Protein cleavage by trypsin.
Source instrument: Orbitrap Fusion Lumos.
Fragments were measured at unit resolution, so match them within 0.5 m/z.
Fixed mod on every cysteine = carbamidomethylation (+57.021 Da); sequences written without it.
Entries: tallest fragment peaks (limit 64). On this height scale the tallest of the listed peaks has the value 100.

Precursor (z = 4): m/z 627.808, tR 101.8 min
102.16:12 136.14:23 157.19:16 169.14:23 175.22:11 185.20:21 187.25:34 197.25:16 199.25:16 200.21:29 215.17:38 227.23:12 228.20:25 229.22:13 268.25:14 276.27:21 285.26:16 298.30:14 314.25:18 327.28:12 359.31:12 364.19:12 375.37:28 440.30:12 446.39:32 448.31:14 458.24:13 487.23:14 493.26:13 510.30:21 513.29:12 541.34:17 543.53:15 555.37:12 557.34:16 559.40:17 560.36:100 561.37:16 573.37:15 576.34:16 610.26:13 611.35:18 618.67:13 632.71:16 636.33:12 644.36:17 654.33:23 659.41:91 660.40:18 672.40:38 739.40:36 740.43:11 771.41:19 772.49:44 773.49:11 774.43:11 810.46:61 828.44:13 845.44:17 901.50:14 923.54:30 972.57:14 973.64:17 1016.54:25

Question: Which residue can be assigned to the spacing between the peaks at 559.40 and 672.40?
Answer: Measured gap 113.00 versus residue mass 113.08: a match to leucine or isoleucine (L/I).

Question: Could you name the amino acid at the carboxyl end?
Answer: Arginine, symbol R.

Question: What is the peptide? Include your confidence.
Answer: {"VDVGSTLVESAGETM(+15.99)DEIVNAVTR": 0.99}

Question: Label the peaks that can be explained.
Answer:
| m/z | ion |
|---|---|
| 175.22 | y1+ |
| 276.27 | y2+ |
| 375.37 | y3+ |
| 446.39 | y4+ |
| 560.36 | y5+ |
| 659.41 | y6+ |
| 772.49 | y7+ |
| 901.50 | y8+ |
| 1016.54 | y9+ |
| 215.17 | b2+ |
| 314.25 | b3+ |
| 458.24 | b5+ |
| 559.40 | b6+ |
| 672.40 | b7+ |
| 771.41 | b8+ |
| 157.19 | y1-H2O+ |
| 541.34 | b6-H2O+ |
| 187.25 | a2+ |
| 644.36 | a7+ |
| 561.37 | y5+ isotope |
| 660.40 | y6+ isotope |
| 773.49 | y7+ isotope |

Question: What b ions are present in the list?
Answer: b2, b3, b5, b6, b7 and b8.

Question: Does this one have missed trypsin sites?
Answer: Count: 0.